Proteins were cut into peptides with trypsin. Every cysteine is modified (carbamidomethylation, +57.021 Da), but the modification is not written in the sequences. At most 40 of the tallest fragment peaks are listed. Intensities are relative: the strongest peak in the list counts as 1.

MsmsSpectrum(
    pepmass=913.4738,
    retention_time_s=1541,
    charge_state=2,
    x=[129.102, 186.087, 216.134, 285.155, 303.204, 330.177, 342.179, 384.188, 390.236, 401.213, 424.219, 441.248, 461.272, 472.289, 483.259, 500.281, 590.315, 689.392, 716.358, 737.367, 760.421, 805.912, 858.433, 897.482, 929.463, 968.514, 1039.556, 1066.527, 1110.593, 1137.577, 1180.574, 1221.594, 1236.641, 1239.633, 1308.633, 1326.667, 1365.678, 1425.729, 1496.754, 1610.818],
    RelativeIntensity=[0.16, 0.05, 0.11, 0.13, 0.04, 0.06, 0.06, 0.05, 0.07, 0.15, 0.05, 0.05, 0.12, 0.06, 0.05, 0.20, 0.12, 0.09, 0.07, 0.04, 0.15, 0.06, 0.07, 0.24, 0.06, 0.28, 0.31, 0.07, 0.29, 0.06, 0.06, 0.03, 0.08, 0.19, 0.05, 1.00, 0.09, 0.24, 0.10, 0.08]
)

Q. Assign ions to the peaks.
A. y14 at 1326.667, y11 at 1039.556, y12 at 1110.593, y10 at 968.514, y9 at 897.482, y15 at 1425.729, b5 at 500.281, y13 at 1239.633, y1-H2O at 129.102, b4 at 401.213, y8 at 760.421, int NAV at 285.155, y5 at 461.272, y6 at 590.315, b2 at 216.134, y7 at 689.392, b14 at 1365.678, b13 at 1236.641, y17 at 1610.818, y4 at 390.236, b7 at 716.358, b11 at 1066.527, b9 at 858.433, y17^2 at 805.912, a5 at 472.289, b12 at 1137.577, b3 at 330.177, b10 at 929.463, b4-NH3 at 384.188, int NA at 186.087, b5-NH3 at 483.259, y3 at 303.204

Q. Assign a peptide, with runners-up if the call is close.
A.
#1 SKNAVSEAAAHAVEASGVK (confidence 99%)